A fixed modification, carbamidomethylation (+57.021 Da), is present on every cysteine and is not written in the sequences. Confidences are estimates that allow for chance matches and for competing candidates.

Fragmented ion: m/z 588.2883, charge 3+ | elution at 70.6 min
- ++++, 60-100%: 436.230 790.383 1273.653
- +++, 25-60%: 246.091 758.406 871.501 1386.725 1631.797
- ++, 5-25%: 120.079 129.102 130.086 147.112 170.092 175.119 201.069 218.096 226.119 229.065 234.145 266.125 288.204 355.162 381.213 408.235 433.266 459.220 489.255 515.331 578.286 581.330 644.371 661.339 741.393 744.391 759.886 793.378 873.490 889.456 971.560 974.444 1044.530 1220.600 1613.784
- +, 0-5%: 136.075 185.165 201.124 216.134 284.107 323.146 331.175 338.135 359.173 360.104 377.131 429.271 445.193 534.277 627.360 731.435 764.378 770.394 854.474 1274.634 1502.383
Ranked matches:
  MNMITQGDKYSIFSK: firm
Elemental formula: C77H123N19O24S2
Source protein: Merozoite surface protein P38 (PFS38, Q8I423)
Protein positions: 250-264
Protein's organism: Plasmodium falciparum
Peak annotations: immonium F at 120.08, y1-H2O+ at 129.10, y1-NH3+ at 130.09, immonium Y at 136.08, y1+ at 147.11, int. SI at 201.12, y2-H2O+ at 216.13, a2+ at 218.10, b2-NH3+ at 229.07, y2+ at 234.15, b2+ at 246.09, int. NMI at 359.17, b3-NH3+ at 360.10, b3+ at 377.13, y3+ at 381.21, y10-NH3++ at 578.29, y5+ at 581.33, y6+ at 744.39, y7-H2O+ at 854.47, y9+ at 1044.53, y12+ at 1386.73, y14-H2O+ at 1613.78, y14+ at 1631.80
Probably co-isolated: HQGLPQEVLNENLLR [z=3] - y1+ at 175.12, b2+ at 266.13, y2+ at 288.20, b3+ at 323.15, b4+ at 436.23, y4+ at 515.33, y5+ at 644.37, b6+ at 661.34, b7+ at 790.38, y7+ at 871.50, b8+ at 889.46

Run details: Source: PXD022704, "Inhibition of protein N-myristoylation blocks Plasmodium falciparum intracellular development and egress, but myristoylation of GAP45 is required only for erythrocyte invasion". Sample species: Plasmodium falciparum 3D7. Enzymatic digestion was performed using trypsin. MS instrument: Q Exactive.